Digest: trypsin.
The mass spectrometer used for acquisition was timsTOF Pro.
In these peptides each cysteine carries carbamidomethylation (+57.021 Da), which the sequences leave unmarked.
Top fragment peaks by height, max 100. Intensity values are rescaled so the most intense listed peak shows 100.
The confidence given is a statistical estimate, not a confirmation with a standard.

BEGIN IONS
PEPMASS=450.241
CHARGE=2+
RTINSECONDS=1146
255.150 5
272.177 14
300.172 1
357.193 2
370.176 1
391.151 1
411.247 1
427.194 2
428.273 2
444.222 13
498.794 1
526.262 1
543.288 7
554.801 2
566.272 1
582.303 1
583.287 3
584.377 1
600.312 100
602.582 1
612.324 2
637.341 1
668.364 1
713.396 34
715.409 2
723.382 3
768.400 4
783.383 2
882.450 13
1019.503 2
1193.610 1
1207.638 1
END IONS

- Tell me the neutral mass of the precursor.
  Take the m/z, subtract 1.00728, multiply what remains by 2, and you get 898.467 Da.

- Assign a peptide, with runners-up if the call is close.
  WIGVGPDR [98%]

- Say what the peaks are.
  600.312: y6 | 713.396: y7 | 272.177: a2 | 444.222: y4 | 543.288: y5 | 583.287: y6-NH3 | 427.194: y4-NH3 | 357.193: b3 | 582.303: y6-H2O | 526.262: y5-NH3 | 370.176: y3-NH3 | 300.172: b2